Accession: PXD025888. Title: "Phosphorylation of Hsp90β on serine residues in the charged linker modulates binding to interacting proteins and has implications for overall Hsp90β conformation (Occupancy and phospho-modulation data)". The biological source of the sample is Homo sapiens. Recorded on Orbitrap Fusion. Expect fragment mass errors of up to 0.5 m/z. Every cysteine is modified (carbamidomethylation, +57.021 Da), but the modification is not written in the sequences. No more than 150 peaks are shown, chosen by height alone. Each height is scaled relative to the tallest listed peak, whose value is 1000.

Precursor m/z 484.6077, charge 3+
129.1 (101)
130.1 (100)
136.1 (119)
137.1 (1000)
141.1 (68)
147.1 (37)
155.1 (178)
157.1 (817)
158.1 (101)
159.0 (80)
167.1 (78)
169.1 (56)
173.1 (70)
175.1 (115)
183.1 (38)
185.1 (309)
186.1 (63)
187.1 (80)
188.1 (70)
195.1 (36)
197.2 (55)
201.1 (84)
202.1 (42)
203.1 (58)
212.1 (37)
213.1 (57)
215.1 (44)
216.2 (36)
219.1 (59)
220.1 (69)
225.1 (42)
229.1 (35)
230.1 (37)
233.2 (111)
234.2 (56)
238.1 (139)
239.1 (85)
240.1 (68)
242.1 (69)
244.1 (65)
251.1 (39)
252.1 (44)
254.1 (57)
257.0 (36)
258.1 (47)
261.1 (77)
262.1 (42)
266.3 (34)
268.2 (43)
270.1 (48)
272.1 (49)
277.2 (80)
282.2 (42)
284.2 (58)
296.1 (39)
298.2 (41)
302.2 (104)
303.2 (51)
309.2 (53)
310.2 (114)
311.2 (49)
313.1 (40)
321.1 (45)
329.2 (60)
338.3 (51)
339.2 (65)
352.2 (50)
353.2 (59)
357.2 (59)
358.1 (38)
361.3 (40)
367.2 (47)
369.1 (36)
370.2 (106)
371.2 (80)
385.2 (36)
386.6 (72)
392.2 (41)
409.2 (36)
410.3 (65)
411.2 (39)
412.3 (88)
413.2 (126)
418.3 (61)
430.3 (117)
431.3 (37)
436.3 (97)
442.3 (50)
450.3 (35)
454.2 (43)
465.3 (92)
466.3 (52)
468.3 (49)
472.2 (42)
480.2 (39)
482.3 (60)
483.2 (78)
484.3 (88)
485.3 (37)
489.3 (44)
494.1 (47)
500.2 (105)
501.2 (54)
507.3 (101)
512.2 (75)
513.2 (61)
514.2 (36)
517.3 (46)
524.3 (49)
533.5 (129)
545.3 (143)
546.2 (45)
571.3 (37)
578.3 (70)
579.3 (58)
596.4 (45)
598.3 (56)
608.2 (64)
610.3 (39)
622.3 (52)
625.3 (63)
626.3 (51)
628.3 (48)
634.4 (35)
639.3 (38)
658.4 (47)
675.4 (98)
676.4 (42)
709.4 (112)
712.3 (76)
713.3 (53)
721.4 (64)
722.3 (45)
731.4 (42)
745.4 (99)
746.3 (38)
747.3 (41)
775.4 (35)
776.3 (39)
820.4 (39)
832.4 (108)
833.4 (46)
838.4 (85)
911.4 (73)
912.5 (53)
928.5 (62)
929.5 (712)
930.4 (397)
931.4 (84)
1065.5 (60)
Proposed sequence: ALTTK(+8.01)PSSLDQFK(+8.01) - near certain, 99%
Modifications: a heavy SILAC label on K5 and a heavy SILAC label on K13
Theoretical neutral mass: 1450.8002 Da
Explained intensity: 38%
Bonds covered: 10 of 12
From protein: Engulfment and cell motility protein 1 (ELMO1, Q92556)
Residues: 491-503
Observed mass: 1450.801 Da
Residues the ladder does not order: A1-L2
Matched peaks: 137.1 is y1-18, 155.1 is y1, 157.1 is a2, 185.1 is b2, 302.2 is y2, 412.3 is y3-18, 413.2 is y3-17, 430.3 is y3, 431.3 is y3 13C, 465.3 is y8(2+), 533.5 is y9(2+), 545.3 is y4, 546.2 is y4 13C, 658.4 is y5, 745.4 is y6, 746.3 is y6 13C, 832.4 is y7, 833.4 is y7 13C, 929.5 is y8, 930.4 is y8 13C, 1065.5 is y9